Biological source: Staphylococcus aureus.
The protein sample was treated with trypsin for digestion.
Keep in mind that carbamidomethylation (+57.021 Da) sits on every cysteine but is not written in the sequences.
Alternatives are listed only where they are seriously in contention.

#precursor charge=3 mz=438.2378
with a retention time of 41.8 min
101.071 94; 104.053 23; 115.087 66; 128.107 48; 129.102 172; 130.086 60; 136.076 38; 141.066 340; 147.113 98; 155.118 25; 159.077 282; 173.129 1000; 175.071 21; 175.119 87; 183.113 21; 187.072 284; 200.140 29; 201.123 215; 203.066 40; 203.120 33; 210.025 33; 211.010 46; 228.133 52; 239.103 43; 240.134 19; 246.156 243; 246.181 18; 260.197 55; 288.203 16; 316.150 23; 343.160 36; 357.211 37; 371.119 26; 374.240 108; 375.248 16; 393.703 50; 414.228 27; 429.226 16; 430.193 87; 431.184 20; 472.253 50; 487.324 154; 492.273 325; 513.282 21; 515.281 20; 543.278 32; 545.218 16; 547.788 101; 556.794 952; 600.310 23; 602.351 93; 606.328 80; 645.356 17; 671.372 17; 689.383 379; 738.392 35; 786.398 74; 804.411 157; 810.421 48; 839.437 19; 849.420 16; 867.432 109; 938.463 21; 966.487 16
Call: TVEGVARQPEAR
Confidence: 99%
Modifications: none; Cleavages seen: 8 of 11; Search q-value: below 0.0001; Source protein: ATP synthase subunit c (atpE, Q99SF0); Position in protein: 28-39; Precursor neutral mass: 1311.692 Da; Stretches of unproven order: G4-V5, A6-R7, P9-E10
Assignments:
101.071 94 "immonium Q"; 104.053 23 "?"; 115.087 66 "?"; 128.107 48 "?"; 129.102 172 "?"; 130.086 60 "?"; 136.076 38 "?"; 141.066 340 "?"; 147.113 98 "?"; 155.118 25 "?"; 159.077 282 "?"; 173.129 1000 "a2+"; 175.071 21 "?"; 175.119 87 "y1+"; 183.113 21 "b2-H2O+"; 187.072 284 "?"; 200.140 29 "?"; 201.123 215 "b2+"; 203.066 40 "?"; 203.120 33 "?"; 210.025 33 "?"; 211.010 46 "?"; 228.133 52 "internal GVA"; 239.103 43 "?"; 240.134 19 "?"; 246.156 243 "y2+"; 246.181 18 "?"; 260.197 55 "?"; 288.203 16 "?"; 316.150 23 "?"; 343.160 36 "?"; 357.211 37 "?"; 371.119 26 "?"; 374.240 108 "?"; 375.248 16 "?"; 393.703 50 "?"; 414.228 27 "y7++"; 429.226 16 "?"; 430.193 87 "?"; 431.184 20 "?"; 472.253 50 "y4+"; 487.324 154 "?"; 492.273 325 "y9++"; 513.282 21 "?"; 515.281 20 "?"; 543.278 32 "?"; 545.218 16 "?"; 547.788 101 "y10-H2O++"; 556.794 952 "y10++"; 600.310 23 "y5+"; 602.351 93 "?"; 606.328 80 "y11++"; 645.356 17 "?"; 671.372 17 "?"; 689.383 379 "?"; 738.392 35 "?"; 786.398 74 "?"; 804.411 157 "?"; 810.421 48 "y7-NH3+"; 839.437 19 "?"; 849.420 16 "?"; 867.432 109 "?"; 938.463 21 "?"; 966.487 16 "?"
Another precursor seems to contribute: ADSDINIK [z=2] - y1+ 147.11, b2+ 187.07, y2+ 260.20, y3+ 374.24, y4+ 487.32, y5+ 602.35, y6+ 689.38, y7+ 804.41